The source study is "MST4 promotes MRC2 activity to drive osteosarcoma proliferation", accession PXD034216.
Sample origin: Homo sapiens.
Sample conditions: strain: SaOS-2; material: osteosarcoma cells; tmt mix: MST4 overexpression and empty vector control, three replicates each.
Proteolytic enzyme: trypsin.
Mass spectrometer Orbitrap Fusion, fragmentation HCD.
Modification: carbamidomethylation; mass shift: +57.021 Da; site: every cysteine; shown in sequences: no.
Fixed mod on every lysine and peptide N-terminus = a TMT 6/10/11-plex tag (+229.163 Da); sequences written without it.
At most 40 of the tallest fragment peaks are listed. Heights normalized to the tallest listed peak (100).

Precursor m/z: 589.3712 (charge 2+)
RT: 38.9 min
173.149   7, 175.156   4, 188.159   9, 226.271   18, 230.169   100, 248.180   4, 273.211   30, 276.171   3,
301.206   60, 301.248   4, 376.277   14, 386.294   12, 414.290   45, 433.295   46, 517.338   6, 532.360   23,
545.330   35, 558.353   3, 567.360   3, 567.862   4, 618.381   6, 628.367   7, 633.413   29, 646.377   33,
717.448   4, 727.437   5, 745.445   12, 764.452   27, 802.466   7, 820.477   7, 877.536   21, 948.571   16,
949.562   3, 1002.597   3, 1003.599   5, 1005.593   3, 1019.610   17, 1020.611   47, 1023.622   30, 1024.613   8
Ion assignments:
| m/z | ion |
|---|---|
| 376.277 | y1 |
| 433.295 | y2 |
| 532.360 | y3 |
| 633.413 | y4 |
| 764.452 | y5 |
| 877.536 | y6 |
| 301.206 | b1 |
| 414.290 | b2 |
| 545.330 | b3 |
| 646.377 | b4 |
| 745.445 | b5 |
| 802.466 | b6 |
| 628.367 | b4-H2O |
| 727.437 | b5-H2O |
| 273.211 | a1 |
| 386.294 | a2 |
| 517.338 | a3 |
| 618.381 | a4 |
| 717.448 | a5 |
| 230.169 | cleaved tag |
First choice: ALMTVGK
Match confidence: confident, 99%
Alternatives: -
Monoisotopic mass: 1176.7306 Da | Intensity explained: 73% | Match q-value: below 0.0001 | Precursor neutral mass: 1176.728 Da | Stretches of unproven order: none